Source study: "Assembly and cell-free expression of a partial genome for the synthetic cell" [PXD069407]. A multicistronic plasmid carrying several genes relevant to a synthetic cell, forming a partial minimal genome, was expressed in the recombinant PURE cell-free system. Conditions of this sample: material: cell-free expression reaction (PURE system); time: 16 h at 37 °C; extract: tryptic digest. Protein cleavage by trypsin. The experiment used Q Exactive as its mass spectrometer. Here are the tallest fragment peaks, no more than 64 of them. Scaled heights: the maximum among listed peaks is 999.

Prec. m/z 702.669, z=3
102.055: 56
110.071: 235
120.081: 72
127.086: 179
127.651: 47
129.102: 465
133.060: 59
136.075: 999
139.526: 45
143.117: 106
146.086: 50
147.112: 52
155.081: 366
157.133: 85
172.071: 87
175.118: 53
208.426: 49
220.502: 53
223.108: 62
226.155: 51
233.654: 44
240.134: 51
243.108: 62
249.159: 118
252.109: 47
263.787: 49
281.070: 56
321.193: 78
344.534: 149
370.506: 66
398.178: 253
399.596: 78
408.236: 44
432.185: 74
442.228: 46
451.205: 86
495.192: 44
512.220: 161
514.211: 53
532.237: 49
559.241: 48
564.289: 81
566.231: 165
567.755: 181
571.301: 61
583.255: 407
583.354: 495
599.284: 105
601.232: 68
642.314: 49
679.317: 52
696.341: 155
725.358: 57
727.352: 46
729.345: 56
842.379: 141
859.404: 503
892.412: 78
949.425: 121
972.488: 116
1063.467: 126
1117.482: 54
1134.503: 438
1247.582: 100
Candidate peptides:
  KPTDAESYGNAIYIANHQN (0.99)
Modified residues: none; Molecular formula: C91H136N26O32; Theoretical neutral mass: 2104.9814 Da; Share of listed intensity explained: 60%; Bond coverage: 13 of 18; Specificity: one end was not made by the enzyme; Order not shown by the fragments: K1-P2, T3-D4, A5-E6, Y8-G9, H17-Q18
Fragment ions:
133.060,y1
398.178,y3
512.220,y4
583.255,y5
696.341,y6
859.404,y7
972.488,y8
226.155,b2
442.228,b4
642.314,b6
729.345,b7
949.425,b9
1063.467,b10
532.237,b10^2
1134.503,b11
567.755,b11^2
1247.582,b12
243.108,y2-18
495.192,y4-17
566.231,y5-17
679.317,y6-17
842.379,y7-17
599.284,y11-17^2
1117.482,b11-17
559.241,b11-17^2
172.071,GN internal
252.109,NH internal
451.205,ANHQ internal
514.211,PTDAE internal
102.055,imm. E
110.071,imm. H
136.075,imm. Y